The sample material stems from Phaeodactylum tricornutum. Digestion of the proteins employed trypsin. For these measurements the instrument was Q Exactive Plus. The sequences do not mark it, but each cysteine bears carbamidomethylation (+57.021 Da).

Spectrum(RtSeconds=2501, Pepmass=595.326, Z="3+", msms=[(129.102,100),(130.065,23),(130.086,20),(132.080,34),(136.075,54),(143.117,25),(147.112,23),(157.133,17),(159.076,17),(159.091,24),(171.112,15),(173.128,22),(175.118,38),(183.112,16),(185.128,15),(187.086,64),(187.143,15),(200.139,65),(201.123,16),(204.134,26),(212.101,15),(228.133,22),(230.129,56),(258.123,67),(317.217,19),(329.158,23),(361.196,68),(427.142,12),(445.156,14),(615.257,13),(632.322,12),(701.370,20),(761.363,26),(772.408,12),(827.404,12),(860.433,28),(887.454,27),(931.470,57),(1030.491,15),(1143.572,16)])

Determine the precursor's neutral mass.
Multiplying (m/z − 1.00728) by 3 gives a neutral mass of 1782.956 Da.

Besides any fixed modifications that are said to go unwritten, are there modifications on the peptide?
None to report.

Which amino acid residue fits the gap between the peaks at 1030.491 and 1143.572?
The peaks are 113.081 apart, matching leucine or isoleucine (L/I) with residue mass 113.084.

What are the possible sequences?
NLLATKLEEAPKDWR
Certainty: 0.99

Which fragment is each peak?
  175.118 y1
  361.196 y2
  701.370 y5
  772.408 y6
  1030.491 y8
  1143.572 y9
  228.133 b2
  200.139 a2
  159.091 immonium W

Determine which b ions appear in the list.
b2.

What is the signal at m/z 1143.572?
m/z 1143.572 represents y9, namely the last 9 residues (LEEAPKDWR), charge 1+.

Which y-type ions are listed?
y1, y2, y5, y6, y8 and y9.